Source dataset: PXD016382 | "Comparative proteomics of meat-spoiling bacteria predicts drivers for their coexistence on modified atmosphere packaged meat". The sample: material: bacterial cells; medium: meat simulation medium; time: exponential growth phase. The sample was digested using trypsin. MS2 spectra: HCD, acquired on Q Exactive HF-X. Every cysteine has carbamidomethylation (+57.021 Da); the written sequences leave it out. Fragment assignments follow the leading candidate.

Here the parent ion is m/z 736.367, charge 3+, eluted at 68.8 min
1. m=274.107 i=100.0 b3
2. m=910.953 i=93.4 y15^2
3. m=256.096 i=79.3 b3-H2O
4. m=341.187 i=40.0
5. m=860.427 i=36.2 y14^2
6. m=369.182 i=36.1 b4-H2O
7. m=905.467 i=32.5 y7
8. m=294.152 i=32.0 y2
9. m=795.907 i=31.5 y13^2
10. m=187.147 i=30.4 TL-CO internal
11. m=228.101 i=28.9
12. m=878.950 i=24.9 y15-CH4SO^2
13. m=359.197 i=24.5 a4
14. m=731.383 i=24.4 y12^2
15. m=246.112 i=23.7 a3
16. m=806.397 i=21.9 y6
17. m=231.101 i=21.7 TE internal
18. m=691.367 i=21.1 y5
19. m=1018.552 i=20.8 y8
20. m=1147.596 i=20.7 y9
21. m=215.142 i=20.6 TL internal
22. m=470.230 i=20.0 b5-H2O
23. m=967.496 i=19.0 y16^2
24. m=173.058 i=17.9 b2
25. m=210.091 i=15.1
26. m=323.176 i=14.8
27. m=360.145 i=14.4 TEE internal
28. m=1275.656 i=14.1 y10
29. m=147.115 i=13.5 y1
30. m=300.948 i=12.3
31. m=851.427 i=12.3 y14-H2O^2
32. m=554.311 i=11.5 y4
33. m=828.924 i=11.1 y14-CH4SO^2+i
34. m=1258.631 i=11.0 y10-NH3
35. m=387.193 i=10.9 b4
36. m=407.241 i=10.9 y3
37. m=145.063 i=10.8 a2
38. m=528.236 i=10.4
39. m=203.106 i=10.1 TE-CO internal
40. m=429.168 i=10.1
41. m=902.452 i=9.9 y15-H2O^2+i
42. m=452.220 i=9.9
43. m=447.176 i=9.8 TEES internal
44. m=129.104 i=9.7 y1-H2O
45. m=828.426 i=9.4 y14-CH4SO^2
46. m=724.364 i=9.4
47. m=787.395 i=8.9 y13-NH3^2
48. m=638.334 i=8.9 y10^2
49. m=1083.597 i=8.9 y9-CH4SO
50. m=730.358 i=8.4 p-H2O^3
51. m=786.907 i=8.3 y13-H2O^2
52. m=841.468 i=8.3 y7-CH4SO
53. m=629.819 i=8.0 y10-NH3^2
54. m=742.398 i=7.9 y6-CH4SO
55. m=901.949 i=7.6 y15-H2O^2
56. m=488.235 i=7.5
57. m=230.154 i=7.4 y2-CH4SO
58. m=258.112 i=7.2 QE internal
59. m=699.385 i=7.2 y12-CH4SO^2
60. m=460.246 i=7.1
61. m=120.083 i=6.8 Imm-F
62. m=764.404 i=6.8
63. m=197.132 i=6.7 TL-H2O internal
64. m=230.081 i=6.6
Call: N[Deamidated]GTLTEESVQEIVDHFIM[Oxidation]K
Confidence: firm
Elemental formula: C95H151N23O35S; Bonds covered: 16 of 18; Order not fixed by the main ion series: N1-G2, S8-V9